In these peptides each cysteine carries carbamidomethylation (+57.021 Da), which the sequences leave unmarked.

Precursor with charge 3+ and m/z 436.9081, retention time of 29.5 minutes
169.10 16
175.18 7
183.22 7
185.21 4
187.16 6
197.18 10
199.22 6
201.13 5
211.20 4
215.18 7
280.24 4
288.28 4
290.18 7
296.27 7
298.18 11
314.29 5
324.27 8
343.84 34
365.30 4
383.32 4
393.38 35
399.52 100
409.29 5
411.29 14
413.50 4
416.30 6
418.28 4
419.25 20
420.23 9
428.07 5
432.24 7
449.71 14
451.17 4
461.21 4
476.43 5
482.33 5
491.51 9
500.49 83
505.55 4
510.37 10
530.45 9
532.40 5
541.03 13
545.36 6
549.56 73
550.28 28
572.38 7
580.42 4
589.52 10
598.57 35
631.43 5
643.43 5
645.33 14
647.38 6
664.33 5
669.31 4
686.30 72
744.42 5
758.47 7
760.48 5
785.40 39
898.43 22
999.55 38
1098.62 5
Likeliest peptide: LPVTLVHEMNR
Probability correct: 0.99
Elemental formula: C57H97N17O16S | Calculated monoisotopic mass: 1307.7020 Da | Precursor mass error: +0.4 ppm | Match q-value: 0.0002 | Precursor neutral mass: 1307.702 Da | Order not fixed by the main ion series: M9-N10
Identified fragments: y1 = 175.18; a2 = 183.22; b2 = 211.20; y5^2+ = 343.84; a4 = 383.32; y6^2+ = 393.38; y10^3+ = 399.52; b4 = 411.29; y3 = 420.23; y7^2+ = 449.71; y8-H2O^2+ = 491.51; y8^2+ = 500.49; y9-H2O^2+ = 541.03; y9^2+ = 549.56; y10-H2O^2+ = 589.52; y10^2+ = 598.57; y5-NH3 = 669.31; y5 = 686.30; b7 = 760.48; y6 = 785.40; y7 = 898.43; y8 = 999.55; y9 = 1098.62

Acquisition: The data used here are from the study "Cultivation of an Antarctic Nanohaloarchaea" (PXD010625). The sample: run type: fraction series; organism: Candidatus Nanohaloarchaeum antarcticus with Halorubrum lacusprofundi (enrichment co-culture); material: cells (whole cell protein extract); extract: SDS-PAGE gel slice, in-gel trypsin digest; fraction: gel slice below 52 kDa. Cleavage enzyme: trypsin. Acquisition instrument: Orbitrap Fusion Lumos. Fragment m/z values are accurate only to about 0.5.